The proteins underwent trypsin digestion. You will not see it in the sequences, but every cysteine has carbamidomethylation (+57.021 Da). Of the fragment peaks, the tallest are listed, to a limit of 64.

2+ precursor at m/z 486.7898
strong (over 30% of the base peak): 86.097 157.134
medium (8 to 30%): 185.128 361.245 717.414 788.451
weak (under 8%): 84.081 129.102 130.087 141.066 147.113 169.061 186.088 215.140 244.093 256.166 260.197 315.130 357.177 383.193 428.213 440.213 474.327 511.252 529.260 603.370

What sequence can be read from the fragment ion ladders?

Precursor: m/z 486.7898; charge: 2+; neutral mass: 971.565 Da.

y ions read from the C-terminal end; the starting point is water plus a proton (19.018):
y1 147.113: +128.095 = K
y2 260.197: +113.084 = L/I
y3 361.245: +101.048 = T
y4 474.327: +113.082 = L/I
y5 603.370: +129.043 = E
y6 717.414: +114.044 = N
y7 788.451: +71.037 = A
From: last y ion; to: whole peptide (MH+); difference: 184.12 = perhaps A + L/I (order unknown)

b ladder, starting at 1.007 for a proton, read from the N-terminus:
b2 185.128: +184.121 = perhaps A + L/I (order unknown)
b3 256.166: +71.038 = A

The steps fix {184.121}ANELTLK, where a mass stands for residues that they leave open. Leu and Ile weigh the same, so both are written L.

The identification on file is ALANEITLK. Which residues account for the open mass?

- AL: calculated 184.121, observed 184.121
Peptide mass: 971.565 Da (calculated).

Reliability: secure
Peak labels:
* 157.134 = a2
* 86.097 = Imm-L/I
* 185.128 = b2
* 788.451 = y7
* 361.245 = y3
* 717.414 = y6
* 147.113 = y1
* 315.130 = internal ANE
* 603.370 = y5
* 260.197 = y2
* 474.327 = y4
* 130.087 = y1-NH3
* 186.088 = internal AN
* 244.093 = internal NE
* 129.102 = y1-H2O
* 256.166 = b3
* 357.177 = internal NEI
* 428.213 = internal LANE
* 215.140 = internal IT
* 84.081 = Imm-K-NH3